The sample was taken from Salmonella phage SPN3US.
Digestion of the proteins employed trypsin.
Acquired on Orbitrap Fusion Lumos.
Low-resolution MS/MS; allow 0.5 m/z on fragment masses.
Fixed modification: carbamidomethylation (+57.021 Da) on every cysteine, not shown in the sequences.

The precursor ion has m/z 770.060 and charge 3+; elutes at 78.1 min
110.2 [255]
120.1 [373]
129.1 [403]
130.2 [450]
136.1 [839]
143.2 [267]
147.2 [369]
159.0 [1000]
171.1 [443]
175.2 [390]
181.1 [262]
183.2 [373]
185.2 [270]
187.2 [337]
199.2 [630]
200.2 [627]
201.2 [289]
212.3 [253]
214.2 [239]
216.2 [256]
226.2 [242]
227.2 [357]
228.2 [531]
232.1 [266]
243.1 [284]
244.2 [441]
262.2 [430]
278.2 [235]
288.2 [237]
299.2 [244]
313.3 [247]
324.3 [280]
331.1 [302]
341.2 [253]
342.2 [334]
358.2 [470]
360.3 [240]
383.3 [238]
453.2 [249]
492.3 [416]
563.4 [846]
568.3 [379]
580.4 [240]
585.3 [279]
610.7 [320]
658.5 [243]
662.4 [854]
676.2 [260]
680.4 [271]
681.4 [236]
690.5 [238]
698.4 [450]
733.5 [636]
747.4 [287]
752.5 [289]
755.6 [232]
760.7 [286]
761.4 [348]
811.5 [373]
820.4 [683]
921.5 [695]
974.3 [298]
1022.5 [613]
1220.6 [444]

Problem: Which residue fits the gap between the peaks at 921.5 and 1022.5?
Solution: gap=101.0; residue=threonine (T); residue mass=101.0

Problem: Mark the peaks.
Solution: 175.2 is y1 +R | 262.2 is y2 +S | 492.3 is y4 +TE | 563.4 is y5 +A | 662.4 is y6 +V | 733.5 is y7 +A | 820.4 is y8 +S | 921.5 is y9 +T | 1022.5 is y10 +T | 1220.6 is y12 +PT | 610.7 is y12^2 | 228.2 is b2 +QV | 341.2 is b3 +L | 585.3 is b5 +ED | 698.4 is b6 +I | 811.5 is b7 +L | 324.3 is b3-17 | 453.2 is b4-17 | 680.4 is b6-18 | 313.3 is a3 | 136.1 is Y immonium

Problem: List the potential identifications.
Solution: QVLEDILYNPTTTSAVATESR
Estimated probability: 99%

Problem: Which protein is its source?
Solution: Putative virion structural protein 23 (SPN3US_0245, G5DEY8), residues 216 to 236.

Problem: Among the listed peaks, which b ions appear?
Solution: b2, b3, b5, b6 and b7.